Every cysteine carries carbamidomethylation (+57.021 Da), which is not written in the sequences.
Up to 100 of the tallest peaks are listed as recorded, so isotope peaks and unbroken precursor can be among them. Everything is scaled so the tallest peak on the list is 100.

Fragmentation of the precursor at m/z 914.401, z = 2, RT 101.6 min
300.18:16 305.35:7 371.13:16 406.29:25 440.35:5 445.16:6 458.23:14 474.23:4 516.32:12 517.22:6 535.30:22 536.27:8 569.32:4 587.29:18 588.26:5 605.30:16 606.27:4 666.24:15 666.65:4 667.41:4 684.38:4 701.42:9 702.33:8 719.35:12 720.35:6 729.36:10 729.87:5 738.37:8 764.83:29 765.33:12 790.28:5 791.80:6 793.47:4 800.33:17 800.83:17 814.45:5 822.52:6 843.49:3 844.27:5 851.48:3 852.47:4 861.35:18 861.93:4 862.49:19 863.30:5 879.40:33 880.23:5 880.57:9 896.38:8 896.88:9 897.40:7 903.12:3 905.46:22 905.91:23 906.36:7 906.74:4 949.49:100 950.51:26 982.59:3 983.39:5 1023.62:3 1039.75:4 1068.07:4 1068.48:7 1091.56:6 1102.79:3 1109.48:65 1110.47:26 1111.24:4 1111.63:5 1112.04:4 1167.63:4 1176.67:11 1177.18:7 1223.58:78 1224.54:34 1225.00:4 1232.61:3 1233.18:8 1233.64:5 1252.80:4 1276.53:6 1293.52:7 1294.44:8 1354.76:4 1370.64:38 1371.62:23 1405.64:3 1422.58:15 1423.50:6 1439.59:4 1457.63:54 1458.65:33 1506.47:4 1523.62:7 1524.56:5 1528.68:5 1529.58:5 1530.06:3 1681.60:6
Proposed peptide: DLAASFNCPWMETSAK
Match confidence: 99%
Explained intensity: 71%
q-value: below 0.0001
Residues whose order the peaks leave open: D1-L2, S14-A15
Labelled peaks:
300.18 → b3
371.13 → b4
406.29 → y4
458.23 → b5
535.30 → y5
536.27 → y5 isotope
587.29 → b6-H2O
605.30 → b6
606.27 → b6 isotope
666.24 → y6
701.42 → b7-H2O
719.35 → b7
720.35 → b7 isotope
729.36 → y12(2+)
764.83 → y13(2+)
800.83 → y14(2+)
852.47 → y7
861.35 → b8-H2O
879.40 → b8
880.23 → b8 isotope
905.46 → p-H2O(2+)
949.49 → y8
950.51 → y8 isotope
1091.56 → y9-H2O
1109.48 → y9
1110.47 → y9 isotope
1223.58 → y10
1224.54 → y10 isotope
1276.53 → b11-NH3
1293.52 → b11
1370.64 → y11
1371.62 → y11 isotope
1405.64 → b12-NH3
1422.58 → b12
1423.50 → b12 isotope
1439.59 → y12-H2O
1457.63 → y12
1458.65 → y12 isotope
1523.62 → b13
1524.56 → b13 isotope
1528.68 → y13
1529.58 → y13 isotope
1681.60 → b15

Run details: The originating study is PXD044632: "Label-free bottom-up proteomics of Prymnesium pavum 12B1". Source organism: Prymnesium parvum. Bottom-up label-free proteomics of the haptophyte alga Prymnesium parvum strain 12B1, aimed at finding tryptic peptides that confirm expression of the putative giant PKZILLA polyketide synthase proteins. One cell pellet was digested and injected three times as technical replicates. Protease used: trypsin. Instrument used: Orbitrap Fusion. Fragmentation used: CID. MS2 resolution: low (0.5 m/z tolerance).